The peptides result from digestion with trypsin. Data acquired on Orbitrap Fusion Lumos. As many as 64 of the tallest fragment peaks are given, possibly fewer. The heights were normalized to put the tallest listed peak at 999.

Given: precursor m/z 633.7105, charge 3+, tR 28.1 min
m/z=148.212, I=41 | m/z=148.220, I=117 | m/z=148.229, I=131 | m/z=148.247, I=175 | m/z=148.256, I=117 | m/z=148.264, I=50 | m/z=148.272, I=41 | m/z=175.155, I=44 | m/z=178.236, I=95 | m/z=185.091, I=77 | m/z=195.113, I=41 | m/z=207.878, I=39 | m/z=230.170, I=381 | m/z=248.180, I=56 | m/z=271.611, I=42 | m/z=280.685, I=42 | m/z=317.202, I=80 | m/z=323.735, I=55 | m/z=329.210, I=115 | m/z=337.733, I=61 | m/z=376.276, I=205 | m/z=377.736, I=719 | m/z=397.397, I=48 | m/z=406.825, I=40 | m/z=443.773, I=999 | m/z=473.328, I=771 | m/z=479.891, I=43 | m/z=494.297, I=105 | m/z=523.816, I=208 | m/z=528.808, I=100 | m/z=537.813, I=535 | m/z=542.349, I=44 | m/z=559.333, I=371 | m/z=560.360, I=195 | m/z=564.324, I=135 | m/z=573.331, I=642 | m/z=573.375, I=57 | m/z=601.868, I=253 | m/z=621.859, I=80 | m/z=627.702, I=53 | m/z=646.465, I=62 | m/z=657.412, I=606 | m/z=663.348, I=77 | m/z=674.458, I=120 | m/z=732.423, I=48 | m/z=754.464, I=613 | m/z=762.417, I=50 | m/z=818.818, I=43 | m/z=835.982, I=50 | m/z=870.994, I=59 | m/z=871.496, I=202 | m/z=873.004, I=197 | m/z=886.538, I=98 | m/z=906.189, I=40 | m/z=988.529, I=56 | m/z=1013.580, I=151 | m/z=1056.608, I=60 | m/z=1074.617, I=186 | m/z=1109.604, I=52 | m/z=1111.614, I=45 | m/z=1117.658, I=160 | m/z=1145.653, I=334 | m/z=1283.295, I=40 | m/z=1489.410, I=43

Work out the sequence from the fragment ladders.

Precursor m/z = 633.7105, charge = 3+, neutral mass = 1898.110 Da.

The y series goes from the C-terminus, and its starting value is water plus a proton (19.018):
y1 376.276: +357.258 = K(+229.16)
y2 473.328: +97.052 = P
y3 560.360: +87.032 = S
y4 657.412: +97.052 = P
y5 754.464: +97.052 = P
y ion 1013.580: +259.116 = a gap that could be C(+57.02) + V, or M + Q
Going from the last y ion to the whole peptide (MH+): 885.54 = residues left unassigned

From the N-terminus, the b series, with one proton (1.007) as its origin:
b1 317.202: +316.195 = S with the terminal +229.16
b2 674.458: +357.256 = K(+229.16)
b4 886.538: +212.080 = a gap that could be D + P
b6 1074.617: +188.079 = a gap that could be G + M, or S + T
b7 1145.653: +71.036 = A

Partial sequence: (tmt)-SK(tmt)[212.080 Da][188.079 Da]APPSPK(tmt).

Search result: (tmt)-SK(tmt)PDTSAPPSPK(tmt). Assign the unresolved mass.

212.080: PD, 212.080 by calculation
188.079: TS, 188.080 by calculation
Its calculated mass is 1898.108 Da, and the precursor gives 1898.110.

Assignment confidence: 99%
Labelled peaks:
m/z 185.091: int. PS
m/z 195.113: int. PP
m/z 230.170: tag ion
m/z 280.685: y(3)^2
m/z 317.202: b(1)
m/z 329.210: y(4)^2
m/z 337.733: b(2)^2
m/z 376.276: y(1)
m/z 377.736: y(5)^2
m/z 443.773: b(4)^2
m/z 473.328: y(2)
m/z 494.297: b(5)^2
m/z 528.808: b(6)-H2O^2
m/z 537.813: b(6)^2
m/z 542.349: y(3)-H2O
m/z 560.360: y(3)
m/z 564.324: b(7)-H2O^2
m/z 573.331: b(7)^2
m/z 621.859: b(8)^2
m/z 627.702: parent-H2O^3
m/z 646.465: a(2)
m/z 657.412: y(4)
m/z 674.458: b(2)
m/z 754.464: y(5)
m/z 886.538: b(4)
m/z 1013.580: y(8)
m/z 1056.608: b(6)-H2O
m/z 1074.617: b(6)
m/z 1117.658: a(7)
m/z 1145.653: b(7)